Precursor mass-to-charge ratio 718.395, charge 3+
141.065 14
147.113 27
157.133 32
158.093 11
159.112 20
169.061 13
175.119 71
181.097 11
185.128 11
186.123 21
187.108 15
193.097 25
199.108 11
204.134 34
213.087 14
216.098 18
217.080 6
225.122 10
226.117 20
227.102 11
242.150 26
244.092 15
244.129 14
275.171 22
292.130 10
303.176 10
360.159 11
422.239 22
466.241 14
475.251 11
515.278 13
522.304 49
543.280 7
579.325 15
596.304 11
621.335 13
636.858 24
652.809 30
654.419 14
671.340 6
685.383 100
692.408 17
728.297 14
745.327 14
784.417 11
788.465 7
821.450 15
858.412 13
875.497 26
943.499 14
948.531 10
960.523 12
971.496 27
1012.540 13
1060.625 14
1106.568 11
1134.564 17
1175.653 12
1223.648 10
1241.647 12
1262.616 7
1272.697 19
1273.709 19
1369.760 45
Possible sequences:
1. IQDKEGIPPDQQRLIFAGK (0.99)
Modified residues: none | Explained intensity: 42% | Cleavages seen: 10 of 18 | Order not fixed by the main ion series: I1-Q2, D3-G6, Q11-I15
Interpreted peaks: 147.11 is y1, 204.13 is y2, 275.17 is y3, 422.24 is y4, 1060.63 is y9, 1175.65 is y10, 1272.70 is y11, 636.86 is y11(2+), 1369.76 is y12, 685.38 is y12(2+), 242.15 is b2, 671.34 is b6, 784.42 is b7, 186.12 is y2-H2O, 187.11 is y2-NH3, 522.30 is y9-NH3(2+), 579.33 is y10-H2O(2+), 225.12 is b2-NH3, 596.30 is b5-H2O, 1273.71 is y11 13C

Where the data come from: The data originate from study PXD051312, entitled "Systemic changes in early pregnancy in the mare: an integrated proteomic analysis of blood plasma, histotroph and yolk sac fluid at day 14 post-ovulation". Sampled organism(s): Equus caballus. For digestion, trypsin was used. Fragmented using HCD.